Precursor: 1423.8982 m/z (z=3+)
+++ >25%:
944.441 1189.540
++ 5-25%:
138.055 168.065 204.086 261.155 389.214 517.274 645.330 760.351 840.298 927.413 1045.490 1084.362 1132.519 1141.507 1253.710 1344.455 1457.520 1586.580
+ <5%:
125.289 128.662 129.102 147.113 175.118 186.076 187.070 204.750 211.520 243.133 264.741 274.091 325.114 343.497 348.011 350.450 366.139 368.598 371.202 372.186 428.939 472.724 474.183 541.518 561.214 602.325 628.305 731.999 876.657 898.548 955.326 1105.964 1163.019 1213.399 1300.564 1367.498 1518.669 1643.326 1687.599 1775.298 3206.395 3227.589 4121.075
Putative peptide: DLHDDDEDEEMLETADGESMNTEESNQGSTPSDQQQNK at M+1
P(correct): 0.85
Close rivals: something unlisted (0.15)
Elemental formula: C165H254N48O81S2 | Theoretical neutral mass: 4267.6673 Da | Intensity explained: 70% | Bond coverage: 19 of 37 | Residues whose order the peaks leave open: D1-E7, A15-E24, S25-Q27, P31-S32
Ions assigned:
- y1, 147.113
- y2, 261.155
- y3, 389.214
- y4, 517.274
- y5, 645.330
- y6, 760.351
- y8, 944.441
- y8++, 472.724
- y9, 1045.490
- y10, 1132.519
- y11, 1189.540
- y14, 1518.669
- b7, 840.298
- b8, 955.326
- b9, 1084.362
- b10, 1213.399
- b11, 1344.455
- b12, 1457.520
- b13, 1586.580
- b14, 1687.599
- y1-H2O, 129.102
- y3-H2O, 371.202
- y3-NH3, 372.186
- y5-NH3, 628.305
- y8-NH3, 927.413
- y12-NH3, 1300.564
- b24-NH3++, 1367.498
- internal AD, 187.070
- internal LE, 243.133
- internal NTEE, 474.183

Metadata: Biological source: Homo sapiens. Recorded for this sample: method: strong cation exchange fractionation; extract: strong cation exchange peptide fraction; fraction: SCX fraction 2. Digestion protease: trypsin. MS/MS fragmentation: HCD.